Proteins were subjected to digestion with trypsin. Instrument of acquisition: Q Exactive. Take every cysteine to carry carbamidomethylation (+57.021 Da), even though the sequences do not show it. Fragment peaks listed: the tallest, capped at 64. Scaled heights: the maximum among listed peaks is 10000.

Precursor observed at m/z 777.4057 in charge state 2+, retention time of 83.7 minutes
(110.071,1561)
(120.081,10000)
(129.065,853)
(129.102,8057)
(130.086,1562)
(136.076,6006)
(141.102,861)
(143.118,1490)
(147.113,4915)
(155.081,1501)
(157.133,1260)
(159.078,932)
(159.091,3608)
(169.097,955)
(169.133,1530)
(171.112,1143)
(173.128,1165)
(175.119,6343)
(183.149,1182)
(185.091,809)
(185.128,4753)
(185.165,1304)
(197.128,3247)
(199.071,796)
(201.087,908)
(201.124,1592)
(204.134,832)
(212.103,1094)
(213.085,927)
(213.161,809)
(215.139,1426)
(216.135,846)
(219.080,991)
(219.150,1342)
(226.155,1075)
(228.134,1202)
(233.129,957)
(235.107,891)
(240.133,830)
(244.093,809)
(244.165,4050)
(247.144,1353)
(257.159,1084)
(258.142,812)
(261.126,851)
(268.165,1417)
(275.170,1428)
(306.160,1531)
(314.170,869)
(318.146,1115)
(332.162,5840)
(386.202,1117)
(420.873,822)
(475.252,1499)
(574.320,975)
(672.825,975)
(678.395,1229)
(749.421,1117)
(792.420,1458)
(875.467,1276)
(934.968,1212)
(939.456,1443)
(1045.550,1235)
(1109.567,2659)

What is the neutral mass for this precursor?
Mass (neutral) 1552.797 Da, computed as (m/z − 1.00728) × 2.

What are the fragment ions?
[(147.113, "y1"), (275.170, "y2"), (475.252, "y4"), (574.320, "y5"), (792.420, "y7"), (939.456, "y8"), (1109.567, "y10"), (185.128, "b2"), (332.162, "b3"), (129.102, "y1-H2O"), (130.086, "y1-NH3"), (257.159, "y2-H2O"), (258.142, "y2-NH3"), (386.202, "y3-H2O"), (875.467, "y8-CH4SO"), (268.165, "b3-CH4SO"), (157.133, "a2"), (318.146, "internal M[+15.9949]LG"), (120.081, "Imm-F")]

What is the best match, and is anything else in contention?
LAM[+15.9949]LGIM[+15.9949]AFVAEQK, secure